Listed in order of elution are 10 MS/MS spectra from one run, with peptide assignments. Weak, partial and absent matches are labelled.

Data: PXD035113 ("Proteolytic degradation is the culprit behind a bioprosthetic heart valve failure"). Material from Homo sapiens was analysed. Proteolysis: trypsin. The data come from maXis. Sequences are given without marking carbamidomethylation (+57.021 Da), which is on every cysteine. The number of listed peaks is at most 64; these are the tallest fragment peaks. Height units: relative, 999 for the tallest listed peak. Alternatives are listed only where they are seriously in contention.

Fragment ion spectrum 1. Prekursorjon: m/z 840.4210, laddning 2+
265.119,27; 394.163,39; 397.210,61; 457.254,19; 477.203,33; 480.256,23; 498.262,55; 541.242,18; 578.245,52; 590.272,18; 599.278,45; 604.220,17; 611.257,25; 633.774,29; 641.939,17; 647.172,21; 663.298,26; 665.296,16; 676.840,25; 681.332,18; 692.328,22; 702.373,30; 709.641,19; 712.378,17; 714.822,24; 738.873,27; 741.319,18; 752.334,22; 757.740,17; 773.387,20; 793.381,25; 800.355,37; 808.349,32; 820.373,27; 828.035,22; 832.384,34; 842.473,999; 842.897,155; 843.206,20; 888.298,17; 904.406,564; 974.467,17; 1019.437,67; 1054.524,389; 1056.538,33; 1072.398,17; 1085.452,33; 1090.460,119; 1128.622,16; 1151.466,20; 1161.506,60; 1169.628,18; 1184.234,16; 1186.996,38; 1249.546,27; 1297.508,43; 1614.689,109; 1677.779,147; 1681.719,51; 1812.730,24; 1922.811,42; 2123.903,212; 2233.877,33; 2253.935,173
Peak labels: no assignments
Suggested sequence: no peptide assigned
Neutral mass: 1678.827 Da
Some peaks fit a peptide that may have been co-isolated: TYETTLEKCCAAADPHECYAK, charge 3, m/z 840.03; its peaks: b2 265.119, b3 394.163, y4 541.242, y9 1090.460, y10 1161.506, y16 1922.811

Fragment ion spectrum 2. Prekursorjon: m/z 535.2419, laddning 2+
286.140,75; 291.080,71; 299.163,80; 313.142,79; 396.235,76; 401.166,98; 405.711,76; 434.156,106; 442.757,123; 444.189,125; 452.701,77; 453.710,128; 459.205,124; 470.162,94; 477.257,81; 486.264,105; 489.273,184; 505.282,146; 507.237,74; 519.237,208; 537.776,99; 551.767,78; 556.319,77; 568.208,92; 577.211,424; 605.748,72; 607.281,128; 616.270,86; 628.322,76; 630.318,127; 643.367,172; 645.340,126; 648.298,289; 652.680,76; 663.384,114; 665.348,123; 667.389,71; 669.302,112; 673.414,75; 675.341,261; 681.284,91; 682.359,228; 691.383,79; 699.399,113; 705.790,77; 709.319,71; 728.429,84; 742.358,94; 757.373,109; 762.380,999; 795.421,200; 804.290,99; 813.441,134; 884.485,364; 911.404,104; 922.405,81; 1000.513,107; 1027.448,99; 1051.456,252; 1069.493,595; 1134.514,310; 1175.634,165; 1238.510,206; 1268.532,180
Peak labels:
489.273,y4
675.341,y5
762.380,y6
922.405,y7
452.701,y7-H2O²⁺
Suggested sequence: FCSWVDQK
Estimated confidence: fairly high, 85%
Formula: C48H68N12O14S; Precursor error: -0.6 ppm; Neutral mass: 1068.469 Da

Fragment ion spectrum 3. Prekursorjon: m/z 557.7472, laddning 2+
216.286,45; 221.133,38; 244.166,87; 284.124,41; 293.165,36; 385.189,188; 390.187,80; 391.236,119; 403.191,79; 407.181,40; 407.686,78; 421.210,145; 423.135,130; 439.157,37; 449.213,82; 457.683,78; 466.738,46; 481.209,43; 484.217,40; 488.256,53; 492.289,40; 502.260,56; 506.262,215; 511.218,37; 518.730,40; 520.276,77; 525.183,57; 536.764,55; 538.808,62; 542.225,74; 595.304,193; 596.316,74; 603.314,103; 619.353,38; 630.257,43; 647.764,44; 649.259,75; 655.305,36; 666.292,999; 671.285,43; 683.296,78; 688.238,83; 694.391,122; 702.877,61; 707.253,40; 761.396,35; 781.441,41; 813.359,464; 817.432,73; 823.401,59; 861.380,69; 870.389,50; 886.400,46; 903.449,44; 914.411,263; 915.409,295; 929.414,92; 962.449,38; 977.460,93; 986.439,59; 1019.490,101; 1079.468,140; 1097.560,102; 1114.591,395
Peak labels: no assignments
Suggested sequence: no peptide assigned
Neutral mass: 1113.480 Da

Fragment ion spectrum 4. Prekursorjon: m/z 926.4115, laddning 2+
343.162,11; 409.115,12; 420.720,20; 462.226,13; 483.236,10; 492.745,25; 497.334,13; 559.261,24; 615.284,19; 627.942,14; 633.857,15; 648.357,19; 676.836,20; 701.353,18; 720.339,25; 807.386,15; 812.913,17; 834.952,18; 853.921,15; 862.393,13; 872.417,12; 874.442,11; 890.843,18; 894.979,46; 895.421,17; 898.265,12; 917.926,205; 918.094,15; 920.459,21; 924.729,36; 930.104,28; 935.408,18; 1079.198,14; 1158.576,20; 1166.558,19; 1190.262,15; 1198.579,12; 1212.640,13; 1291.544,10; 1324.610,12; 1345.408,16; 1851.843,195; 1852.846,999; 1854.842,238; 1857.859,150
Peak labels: no assignments
Suggested sequence: unassigned
Neutral mass: 1850.808 Da

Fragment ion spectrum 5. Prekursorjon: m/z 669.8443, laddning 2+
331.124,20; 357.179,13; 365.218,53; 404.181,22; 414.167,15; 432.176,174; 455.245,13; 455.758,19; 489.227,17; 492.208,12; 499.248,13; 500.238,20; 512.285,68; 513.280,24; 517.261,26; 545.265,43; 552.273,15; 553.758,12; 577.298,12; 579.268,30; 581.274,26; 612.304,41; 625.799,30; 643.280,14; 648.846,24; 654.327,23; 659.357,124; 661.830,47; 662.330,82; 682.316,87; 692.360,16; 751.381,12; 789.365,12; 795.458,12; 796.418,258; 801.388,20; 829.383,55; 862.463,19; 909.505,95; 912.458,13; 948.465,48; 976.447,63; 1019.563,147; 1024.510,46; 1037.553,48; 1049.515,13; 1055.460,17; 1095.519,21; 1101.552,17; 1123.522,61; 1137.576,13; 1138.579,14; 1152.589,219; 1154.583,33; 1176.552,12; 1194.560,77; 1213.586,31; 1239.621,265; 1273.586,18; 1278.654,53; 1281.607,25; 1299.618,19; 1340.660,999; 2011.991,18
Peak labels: no assignments
Suggested sequence: none found
Neutral mass: 1337.674 Da
Some peaks fit a peptide that may have been co-isolated: TSDQIHFFFAK, charge 2, m/z 670.84; its peaks: y3 365.218, b4 432.176, y4 512.285, y5 659.357, b6 682.316, y6 796.418, b7 829.383, b8 976.447, y8 1037.553, b9 1123.522, y9 1152.589, b10 1194.560, y10 1239.621

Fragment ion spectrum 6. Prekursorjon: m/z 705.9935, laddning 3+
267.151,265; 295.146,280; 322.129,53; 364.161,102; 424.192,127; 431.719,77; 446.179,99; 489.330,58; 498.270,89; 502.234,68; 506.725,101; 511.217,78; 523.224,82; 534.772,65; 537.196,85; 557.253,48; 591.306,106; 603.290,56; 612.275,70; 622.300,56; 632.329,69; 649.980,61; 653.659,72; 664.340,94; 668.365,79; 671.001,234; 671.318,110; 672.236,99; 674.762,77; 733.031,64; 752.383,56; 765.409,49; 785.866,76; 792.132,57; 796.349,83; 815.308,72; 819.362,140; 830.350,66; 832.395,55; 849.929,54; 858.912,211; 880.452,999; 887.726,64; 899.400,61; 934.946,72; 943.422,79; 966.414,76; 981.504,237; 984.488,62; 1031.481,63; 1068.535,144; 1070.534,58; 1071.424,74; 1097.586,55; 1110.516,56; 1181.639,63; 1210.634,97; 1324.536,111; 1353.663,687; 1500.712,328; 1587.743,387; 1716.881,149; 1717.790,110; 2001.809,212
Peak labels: no assignments
Suggested sequence: unidentified
Neutral mass: 2114.959 Da

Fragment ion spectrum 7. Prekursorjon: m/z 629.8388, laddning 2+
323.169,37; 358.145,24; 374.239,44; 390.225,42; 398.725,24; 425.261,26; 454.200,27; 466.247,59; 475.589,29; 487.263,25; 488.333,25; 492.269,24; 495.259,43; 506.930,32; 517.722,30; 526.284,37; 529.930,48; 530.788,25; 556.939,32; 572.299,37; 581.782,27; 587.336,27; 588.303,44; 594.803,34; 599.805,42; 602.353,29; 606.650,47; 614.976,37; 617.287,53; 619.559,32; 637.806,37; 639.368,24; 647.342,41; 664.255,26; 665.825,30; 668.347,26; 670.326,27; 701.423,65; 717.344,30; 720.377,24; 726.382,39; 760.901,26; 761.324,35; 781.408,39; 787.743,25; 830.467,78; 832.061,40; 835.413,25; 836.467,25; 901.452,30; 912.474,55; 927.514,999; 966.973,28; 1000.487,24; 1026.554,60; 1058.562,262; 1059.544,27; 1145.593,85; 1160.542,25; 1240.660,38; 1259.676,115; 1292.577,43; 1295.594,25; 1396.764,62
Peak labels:
374.239,y3
602.353,y5
701.423,y6
830.467,y7
927.514,y8
1058.562,y9
1145.593,y10
358.145,internal MPE
Suggested sequence: ISMPEVDLNLK
Estimated confidence: fairly high, 95%
Formula: C55H95N13O18S; Precursor error: -0.7 ppm; Neutral mass: 1257.663 Da

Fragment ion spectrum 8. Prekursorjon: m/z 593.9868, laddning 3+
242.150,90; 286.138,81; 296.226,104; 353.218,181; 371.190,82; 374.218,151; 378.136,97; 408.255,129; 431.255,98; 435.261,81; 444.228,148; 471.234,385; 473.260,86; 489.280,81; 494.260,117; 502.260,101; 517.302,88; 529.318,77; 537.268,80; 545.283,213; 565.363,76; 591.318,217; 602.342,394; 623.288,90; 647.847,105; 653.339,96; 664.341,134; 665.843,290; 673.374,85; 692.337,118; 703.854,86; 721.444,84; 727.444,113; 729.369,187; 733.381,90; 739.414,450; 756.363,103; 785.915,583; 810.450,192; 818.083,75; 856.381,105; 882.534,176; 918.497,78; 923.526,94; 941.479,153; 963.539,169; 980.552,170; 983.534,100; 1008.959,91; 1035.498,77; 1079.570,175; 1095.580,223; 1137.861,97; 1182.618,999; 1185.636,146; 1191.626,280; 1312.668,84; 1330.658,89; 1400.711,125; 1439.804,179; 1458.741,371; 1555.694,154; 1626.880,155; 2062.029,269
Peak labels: no assignments
Suggested sequence: no peptide assigned
Neutral mass: 1778.939 Da

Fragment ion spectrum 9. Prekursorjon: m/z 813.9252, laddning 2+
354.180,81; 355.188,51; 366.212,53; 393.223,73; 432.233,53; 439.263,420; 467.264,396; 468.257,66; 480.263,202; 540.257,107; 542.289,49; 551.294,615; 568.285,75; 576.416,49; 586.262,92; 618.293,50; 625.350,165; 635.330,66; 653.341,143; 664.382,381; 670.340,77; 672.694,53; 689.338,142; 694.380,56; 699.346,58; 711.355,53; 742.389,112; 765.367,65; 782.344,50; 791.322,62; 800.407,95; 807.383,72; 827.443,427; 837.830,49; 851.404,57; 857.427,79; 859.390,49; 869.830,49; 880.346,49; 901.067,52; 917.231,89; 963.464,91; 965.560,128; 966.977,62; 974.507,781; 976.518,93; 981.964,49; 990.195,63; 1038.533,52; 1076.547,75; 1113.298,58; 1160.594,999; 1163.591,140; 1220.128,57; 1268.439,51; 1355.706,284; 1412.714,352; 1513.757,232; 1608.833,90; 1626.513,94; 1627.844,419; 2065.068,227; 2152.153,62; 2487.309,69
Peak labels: no assignments
Suggested sequence: unknown
Neutral mass: 1625.836 Da

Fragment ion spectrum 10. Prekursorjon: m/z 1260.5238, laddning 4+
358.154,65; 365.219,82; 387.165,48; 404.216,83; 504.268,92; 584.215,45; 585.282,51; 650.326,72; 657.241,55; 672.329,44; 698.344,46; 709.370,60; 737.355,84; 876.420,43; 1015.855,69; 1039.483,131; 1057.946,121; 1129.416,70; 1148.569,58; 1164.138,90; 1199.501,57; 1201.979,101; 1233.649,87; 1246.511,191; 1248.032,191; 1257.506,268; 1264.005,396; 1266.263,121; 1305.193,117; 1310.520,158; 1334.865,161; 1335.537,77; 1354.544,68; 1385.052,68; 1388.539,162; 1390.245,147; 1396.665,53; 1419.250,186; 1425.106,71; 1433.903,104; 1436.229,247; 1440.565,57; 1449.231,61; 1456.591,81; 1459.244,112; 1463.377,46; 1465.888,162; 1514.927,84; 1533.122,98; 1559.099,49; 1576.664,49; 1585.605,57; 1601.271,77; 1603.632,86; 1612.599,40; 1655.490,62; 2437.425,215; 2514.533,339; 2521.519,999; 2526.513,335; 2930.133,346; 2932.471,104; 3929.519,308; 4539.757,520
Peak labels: no assignments
Suggested sequence: none found
Neutral mass: 5038.066 Da